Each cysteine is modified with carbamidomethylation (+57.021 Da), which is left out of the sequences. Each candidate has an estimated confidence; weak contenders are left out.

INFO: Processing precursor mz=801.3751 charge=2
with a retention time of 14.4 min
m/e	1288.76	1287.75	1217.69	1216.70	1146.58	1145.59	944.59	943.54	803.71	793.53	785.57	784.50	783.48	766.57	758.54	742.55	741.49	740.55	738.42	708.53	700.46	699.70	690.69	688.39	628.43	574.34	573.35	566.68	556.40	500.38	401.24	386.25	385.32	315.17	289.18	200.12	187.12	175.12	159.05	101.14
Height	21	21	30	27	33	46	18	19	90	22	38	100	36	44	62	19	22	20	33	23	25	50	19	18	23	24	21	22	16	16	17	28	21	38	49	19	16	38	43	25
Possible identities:
  SVQAASDSDLSHEQK (99%)
Elemental formula: C64H104N20O28; Precursor mass error: +1.7 ppm; Bond coverage: 7 of 14; From protein: CDP-diacylglycerol--inositol 3-phosphatidyltransferase (TGME49_207710, A0A125YUF8); Protein positions: 28-42; Taxon: Toxoplasma gondii; Observed mass: 1600.736 Da; Order taken from the database: S1-V2, S6-D7, S8-D9, S11-K15
Peaks accounted for: [(159.05, "a2"), (187.12, "b2"), (315.17, "b3"), (386.25, "b4"), (573.35, "y10++"), (628.43, "y5"), (708.53, "y13++"), (741.49, "y6"), (943.54, "y8"), (1145.59, "y10"), (1146.58, "y10 13C"), (1216.70, "y11"), (1287.75, "y12"), (1288.76, "y12 13C")]

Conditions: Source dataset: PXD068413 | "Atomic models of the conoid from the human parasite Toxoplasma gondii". organism=Toxoplasma gondii. Digest: trypsin. MS/MS acquired on Orbitrap Eclipse. Fragments were measured at unit resolution, so match them within 0.5 m/z.